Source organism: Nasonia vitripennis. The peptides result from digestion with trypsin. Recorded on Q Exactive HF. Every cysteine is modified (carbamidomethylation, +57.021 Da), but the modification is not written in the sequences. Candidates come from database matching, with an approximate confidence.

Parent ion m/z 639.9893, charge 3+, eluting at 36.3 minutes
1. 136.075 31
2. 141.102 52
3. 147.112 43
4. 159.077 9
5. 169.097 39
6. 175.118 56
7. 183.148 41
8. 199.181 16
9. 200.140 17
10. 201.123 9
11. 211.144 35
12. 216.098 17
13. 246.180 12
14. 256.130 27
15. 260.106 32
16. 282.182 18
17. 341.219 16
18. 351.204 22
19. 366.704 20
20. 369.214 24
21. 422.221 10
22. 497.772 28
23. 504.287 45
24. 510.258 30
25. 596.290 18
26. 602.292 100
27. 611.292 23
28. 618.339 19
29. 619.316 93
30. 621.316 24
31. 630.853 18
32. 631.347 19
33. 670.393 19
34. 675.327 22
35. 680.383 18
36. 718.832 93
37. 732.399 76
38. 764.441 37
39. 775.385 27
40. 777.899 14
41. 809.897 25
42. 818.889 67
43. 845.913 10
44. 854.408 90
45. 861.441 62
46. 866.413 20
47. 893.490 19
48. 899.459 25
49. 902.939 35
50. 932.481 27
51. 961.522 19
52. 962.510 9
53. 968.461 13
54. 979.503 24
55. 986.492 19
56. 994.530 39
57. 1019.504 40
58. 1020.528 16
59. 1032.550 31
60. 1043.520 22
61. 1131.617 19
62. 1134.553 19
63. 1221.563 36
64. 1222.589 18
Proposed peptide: LPASLSQSDSAELDSNKR
Assignment confidence: very strong
Theoretical neutral mass: 1916.9439 Da
Error: +1.1 ppm
Share of listed intensity explained: 69%
Bonds covered: 15 of 17
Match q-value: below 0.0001
Measured neutral mass: 1916.946 Da
Residues the ladder does not order: S15-K17
Peak labels:
1. 136.075 31 (?)
2. 141.102 52 (int(PA-CO))
3. 147.112 43 (?)
4. 159.077 9 (int(AS))
5. 169.097 39 (int(PA))
6. 175.118 56 (y(1)+)
7. 183.148 41 (a(2)+)
8. 199.181 16 (?)
9. 200.140 17 (?)
10. 201.123 9 (int(SL))
11. 211.144 35 (b(2)+)
12. 216.098 17 (int(SQ))
13. 246.180 12 (?)
14. 256.130 27 (int(PAS))
15. 260.106 32 (?)
16. 282.182 18 (b(3)+)
17. 341.219 16 (a(4)+)
18. 351.204 22 (b(4)-H2O+)
19. 366.704 20 (y(6)++)
20. 369.214 24 (b(4)+)
21. 422.221 10 (y(7)-H2O++)
22. 497.772 28 (?)
23. 504.287 45 (y(4)+)
24. 510.258 30 (y(9)++)
25. 596.290 18 (?)
26. 602.292 100 (y(5)-NH3+)
27. 611.292 23 (y(11)++)
28. 618.339 19 (?)
29. 619.316 93 (y(5)+)
30. 621.316 24 (?)
31. 630.853 18 (?)
32. 631.347 19 (?)
33. 670.393 19 (?)
34. 675.327 22 (y(12)++)
35. 680.383 18 (?)
36. 718.832 93 (y(13)++)
37. 732.399 76 (y(6)+)
38. 764.441 37 (?)
39. 775.385 27 (y(14)++)
40. 777.899 14 (?)
41. 809.897 25 (y(15)-H2O++)
42. 818.889 67 (y(15)++)
43. 845.913 10 (y(16)-NH3++)
44. 854.408 90 (y(16)++)
45. 861.441 62 (y(7)+)
46. 866.413 20 (?)
47. 893.490 19 (?)
48. 899.459 25 (b(9)+)
49. 902.939 35 (y(17)++)
50. 932.481 27 (y(8)+)
51. 961.522 19 (?)
52. 962.510 9 (?)
53. 968.461 13 (b(10)-H2O+)
54. 979.503 24 (?)
55. 986.492 19 (b(10)+)
56. 994.530 39 (?)
57. 1019.504 40 (y(9)+)
58. 1020.528 16 (?)
59. 1032.550 31 (?)
60. 1043.520 22 (?)
61. 1131.617 19 (?)
62. 1134.553 19 (y(10)+)
63. 1221.563 36 (y(11)+)
64. 1222.589 18 (?)